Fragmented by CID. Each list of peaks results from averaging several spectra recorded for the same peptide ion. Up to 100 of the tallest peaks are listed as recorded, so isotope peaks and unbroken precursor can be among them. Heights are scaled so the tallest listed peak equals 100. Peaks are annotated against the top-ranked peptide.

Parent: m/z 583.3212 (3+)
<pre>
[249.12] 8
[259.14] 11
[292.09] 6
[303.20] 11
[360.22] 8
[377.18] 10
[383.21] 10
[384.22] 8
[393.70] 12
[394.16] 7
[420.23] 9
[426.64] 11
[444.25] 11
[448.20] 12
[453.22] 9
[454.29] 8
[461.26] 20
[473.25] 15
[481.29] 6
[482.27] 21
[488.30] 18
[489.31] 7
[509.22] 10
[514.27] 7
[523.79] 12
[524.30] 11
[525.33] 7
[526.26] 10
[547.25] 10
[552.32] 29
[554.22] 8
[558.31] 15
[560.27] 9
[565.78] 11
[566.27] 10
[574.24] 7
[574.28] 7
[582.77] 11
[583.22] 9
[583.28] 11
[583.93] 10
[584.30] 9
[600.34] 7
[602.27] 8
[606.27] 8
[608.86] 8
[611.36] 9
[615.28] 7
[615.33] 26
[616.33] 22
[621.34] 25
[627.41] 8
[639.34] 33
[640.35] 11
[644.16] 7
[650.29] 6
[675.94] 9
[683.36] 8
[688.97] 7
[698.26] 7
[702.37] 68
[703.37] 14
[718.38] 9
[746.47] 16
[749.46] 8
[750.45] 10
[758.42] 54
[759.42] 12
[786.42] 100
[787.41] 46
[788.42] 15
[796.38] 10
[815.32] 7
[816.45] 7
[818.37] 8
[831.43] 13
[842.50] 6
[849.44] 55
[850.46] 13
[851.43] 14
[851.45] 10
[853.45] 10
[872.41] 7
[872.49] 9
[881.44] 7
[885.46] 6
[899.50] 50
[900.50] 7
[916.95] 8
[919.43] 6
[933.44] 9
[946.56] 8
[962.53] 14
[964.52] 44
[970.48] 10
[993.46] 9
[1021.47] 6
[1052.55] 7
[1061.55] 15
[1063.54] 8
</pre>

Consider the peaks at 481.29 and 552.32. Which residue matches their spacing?
The gap comes to 71.03. The residue that fits is alanine (A), residue mass 71.04.

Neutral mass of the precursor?
The calculation (m/z − 1.00728) × 3 returns 1746.942 Da.

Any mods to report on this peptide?
The answer is no.

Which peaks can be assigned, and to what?
- 303.20: y3
- 360.22: y4
- 461.26: y5
- 558.31: y6
- 615.33: y7
- 702.37: y8
- 849.44: y9
- 962.53: y10
- 481.29: b4
- 552.32: b5
- 639.34: b6
- 786.42: b7
- 393.70: b7^2
- 899.50: b8
- 523.79: b9^2
- 444.25: y5-17
- 831.43: y9-18
- 473.25: y10-17^2
- 621.34: b6-18
- 611.36: a6
- 758.42: a7
- 524.30: b9^2+i
- 640.35: b6+i
- 703.37: y8+i
- 759.42: a7+i
- 900.50: b8+i

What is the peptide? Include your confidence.
NRPIASFIFSGPTGVGK
ID confidence: very high, 99%